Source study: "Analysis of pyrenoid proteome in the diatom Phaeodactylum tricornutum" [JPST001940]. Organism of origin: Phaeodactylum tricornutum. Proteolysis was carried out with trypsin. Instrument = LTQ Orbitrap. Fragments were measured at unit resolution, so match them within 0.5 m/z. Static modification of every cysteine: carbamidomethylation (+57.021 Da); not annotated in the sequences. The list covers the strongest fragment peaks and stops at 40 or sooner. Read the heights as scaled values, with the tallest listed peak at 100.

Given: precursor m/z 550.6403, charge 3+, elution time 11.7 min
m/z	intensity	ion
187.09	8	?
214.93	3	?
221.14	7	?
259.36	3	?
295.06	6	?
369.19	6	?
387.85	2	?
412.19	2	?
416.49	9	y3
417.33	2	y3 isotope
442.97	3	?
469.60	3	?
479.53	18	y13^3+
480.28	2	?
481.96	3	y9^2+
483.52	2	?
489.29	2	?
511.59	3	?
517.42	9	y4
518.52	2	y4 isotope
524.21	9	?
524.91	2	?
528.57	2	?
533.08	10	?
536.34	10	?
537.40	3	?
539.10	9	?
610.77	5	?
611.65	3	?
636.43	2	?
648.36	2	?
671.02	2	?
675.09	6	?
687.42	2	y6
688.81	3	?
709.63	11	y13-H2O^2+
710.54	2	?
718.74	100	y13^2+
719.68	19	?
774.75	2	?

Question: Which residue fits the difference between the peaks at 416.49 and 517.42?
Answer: The match is threonine (T): gap 100.93, residue mass 101.05.

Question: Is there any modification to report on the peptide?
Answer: No.

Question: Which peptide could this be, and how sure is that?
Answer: TLSEKETSSGLTLKR
Confidence in the match: confident
Not ruled out: none

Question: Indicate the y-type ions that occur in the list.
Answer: y3, y4, y6, y9 and y13.

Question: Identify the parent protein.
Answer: Uncharacterized protein (PTTT1_LOCUS32758, A0A8J9SCQ9), residues 78 to 92.

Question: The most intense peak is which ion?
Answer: Identity of m/z 718.74: y13^2+ - the last 13 residues (SEKETSSGLTLKR), charge 2+.

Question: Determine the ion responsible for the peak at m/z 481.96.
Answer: Peak m/z 481.96 -> y9^2+: the last 9 residues (TSSGLTLKR), charge 2+.